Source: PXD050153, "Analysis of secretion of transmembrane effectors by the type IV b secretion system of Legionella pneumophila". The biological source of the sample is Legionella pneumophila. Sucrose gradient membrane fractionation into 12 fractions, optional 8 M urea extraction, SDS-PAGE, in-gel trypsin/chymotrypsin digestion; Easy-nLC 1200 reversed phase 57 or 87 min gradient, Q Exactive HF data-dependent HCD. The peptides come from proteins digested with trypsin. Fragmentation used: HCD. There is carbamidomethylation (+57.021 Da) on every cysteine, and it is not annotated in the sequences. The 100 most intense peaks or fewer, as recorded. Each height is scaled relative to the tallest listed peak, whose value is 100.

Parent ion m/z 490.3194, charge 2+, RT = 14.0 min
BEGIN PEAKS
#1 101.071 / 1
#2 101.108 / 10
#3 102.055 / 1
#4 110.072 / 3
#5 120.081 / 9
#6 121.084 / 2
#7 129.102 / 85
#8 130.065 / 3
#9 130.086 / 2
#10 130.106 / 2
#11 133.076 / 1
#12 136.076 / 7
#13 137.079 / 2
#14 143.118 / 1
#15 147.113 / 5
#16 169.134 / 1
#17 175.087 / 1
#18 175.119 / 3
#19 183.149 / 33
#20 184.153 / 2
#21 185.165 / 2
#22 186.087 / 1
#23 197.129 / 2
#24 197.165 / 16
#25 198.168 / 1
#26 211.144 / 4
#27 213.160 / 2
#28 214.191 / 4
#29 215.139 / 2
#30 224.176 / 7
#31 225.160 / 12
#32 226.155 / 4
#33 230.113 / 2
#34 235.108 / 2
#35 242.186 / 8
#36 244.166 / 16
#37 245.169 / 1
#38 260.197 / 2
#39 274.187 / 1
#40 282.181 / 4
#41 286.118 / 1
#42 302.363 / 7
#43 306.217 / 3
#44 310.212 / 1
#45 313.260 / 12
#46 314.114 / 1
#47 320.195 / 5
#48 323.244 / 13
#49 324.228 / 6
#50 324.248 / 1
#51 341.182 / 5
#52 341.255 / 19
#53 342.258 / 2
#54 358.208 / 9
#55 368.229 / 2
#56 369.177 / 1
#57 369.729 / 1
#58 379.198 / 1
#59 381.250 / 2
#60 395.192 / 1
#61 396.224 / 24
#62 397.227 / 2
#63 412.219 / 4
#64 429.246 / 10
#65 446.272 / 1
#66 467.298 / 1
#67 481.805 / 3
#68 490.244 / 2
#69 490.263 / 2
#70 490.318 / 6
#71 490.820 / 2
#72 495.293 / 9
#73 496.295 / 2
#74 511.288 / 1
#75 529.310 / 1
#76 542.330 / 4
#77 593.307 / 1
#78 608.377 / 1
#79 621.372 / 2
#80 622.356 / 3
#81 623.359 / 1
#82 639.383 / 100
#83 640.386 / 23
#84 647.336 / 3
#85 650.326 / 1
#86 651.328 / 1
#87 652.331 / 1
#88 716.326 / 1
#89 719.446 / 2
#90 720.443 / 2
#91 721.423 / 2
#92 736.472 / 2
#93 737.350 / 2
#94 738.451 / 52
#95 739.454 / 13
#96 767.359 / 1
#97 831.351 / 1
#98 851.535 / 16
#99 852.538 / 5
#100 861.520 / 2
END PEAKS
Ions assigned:
ion	m/z
y1 +K	147.113
y2 +P	244.166
y3 +N	358.208
y4 +A	429.246
y5 +I	542.330
y6 +P	639.383
y6++	320.195
y7 +V	738.451
y7++	369.729
y8 +I	851.535
b2 +KI	242.186
b3 +V	341.255
b7	736.472
y1-H2O	129.102
y1-NH3	130.086
y2-H2O	226.155
y3-NH3	341.182
y4-NH3	412.219
y6-NH3	622.356
y7-NH3	721.423
b2-H2O	224.176
b2-NH3	225.160
b3-H2O	323.244
b3-NH3	324.228
b4-NH3++	211.144
b7-NH3	719.446
a1	101.108
a2	214.191
a3	313.260
precursor-NH3++	481.805
precursor++	490.318
internal-VP-CO	169.134
internal-IV-CO	185.165
internal-AN	186.087
internal-VP	197.129
internal-IV	213.160
internal-PIA	282.181
internal-IVP	310.212
internal-VPIA	381.250
internal-PIAN	396.224
y1-H2O iso1	130.106
y2 iso1	245.169
b3-H2O iso1	324.248
b3 iso1	342.258
internal-PIAN iso1	397.227
precursor++ iso1	490.820
y6-NH3 iso1	623.359
y6 iso1	640.386
y7 iso1	739.454
y8 iso1	852.538
Candidate: KIVPIANPK
Confidence in the match: 0.99
Competing matches: none in contention
Calculated mass: 978.6226 Da; Share of listed intensity explained: 77%; Bonds covered: 8 of 8; Protein match: Signal peptidase I (lepB-1, Q5ZUD3); Residues: 106-114; Protein's organism: Legionella pneumophila; Residues the ladder does not order: none